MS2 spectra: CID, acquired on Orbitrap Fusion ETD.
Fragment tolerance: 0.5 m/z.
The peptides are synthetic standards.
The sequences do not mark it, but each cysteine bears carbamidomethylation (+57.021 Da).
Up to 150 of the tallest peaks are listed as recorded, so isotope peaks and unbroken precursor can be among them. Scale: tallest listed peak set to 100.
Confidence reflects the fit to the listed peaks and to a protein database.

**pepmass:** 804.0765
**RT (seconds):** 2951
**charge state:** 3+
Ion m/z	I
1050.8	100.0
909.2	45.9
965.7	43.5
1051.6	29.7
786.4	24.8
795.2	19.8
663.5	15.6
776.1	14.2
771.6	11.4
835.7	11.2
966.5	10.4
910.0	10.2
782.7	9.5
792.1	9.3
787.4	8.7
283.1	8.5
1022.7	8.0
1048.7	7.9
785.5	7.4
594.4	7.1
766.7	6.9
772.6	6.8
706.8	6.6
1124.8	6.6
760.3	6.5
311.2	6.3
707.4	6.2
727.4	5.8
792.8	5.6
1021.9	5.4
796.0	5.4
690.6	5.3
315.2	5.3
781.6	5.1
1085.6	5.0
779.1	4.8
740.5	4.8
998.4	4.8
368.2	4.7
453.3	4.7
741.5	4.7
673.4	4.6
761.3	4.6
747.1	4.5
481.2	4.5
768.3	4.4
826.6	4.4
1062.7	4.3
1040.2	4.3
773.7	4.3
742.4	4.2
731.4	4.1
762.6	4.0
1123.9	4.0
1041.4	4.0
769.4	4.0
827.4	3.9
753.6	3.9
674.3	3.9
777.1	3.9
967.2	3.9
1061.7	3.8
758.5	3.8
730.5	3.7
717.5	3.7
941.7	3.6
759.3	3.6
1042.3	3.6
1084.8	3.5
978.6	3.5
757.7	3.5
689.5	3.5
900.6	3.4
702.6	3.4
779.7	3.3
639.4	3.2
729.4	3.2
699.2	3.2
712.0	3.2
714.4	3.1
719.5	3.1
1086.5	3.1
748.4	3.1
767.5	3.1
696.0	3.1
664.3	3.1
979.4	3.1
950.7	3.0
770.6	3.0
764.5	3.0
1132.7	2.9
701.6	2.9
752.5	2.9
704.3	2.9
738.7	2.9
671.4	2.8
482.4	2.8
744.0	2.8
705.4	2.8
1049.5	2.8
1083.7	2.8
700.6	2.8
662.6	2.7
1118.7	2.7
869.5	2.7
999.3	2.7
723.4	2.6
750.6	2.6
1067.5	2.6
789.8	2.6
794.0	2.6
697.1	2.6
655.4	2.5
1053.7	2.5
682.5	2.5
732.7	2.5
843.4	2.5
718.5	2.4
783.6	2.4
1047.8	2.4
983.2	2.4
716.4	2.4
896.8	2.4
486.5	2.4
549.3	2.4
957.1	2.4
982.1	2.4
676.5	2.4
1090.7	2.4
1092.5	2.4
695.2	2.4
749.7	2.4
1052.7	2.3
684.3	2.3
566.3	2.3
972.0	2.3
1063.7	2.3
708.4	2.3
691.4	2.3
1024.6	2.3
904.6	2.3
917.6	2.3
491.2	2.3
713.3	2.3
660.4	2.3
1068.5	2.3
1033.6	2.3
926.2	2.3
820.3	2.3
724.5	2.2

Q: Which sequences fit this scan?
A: YFGLLFQESPEQKNWLDPAK
Conf.: almost certain, 99%

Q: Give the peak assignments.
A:
283.1: a2
311.2: b2
315.2: y3
368.2: b3
481.2: b4
594.4: b5
663.5: y11^2
729.4: y6
771.6: y13^2
835.7: y14^2
843.4: y7
869.5: b7
909.2: y15^2
965.7: y16^2
1050.8: y18^2
1085.6: b9
1086.5: b9 13C

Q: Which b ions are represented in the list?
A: b2, b3, b4, b5, b7 and b9.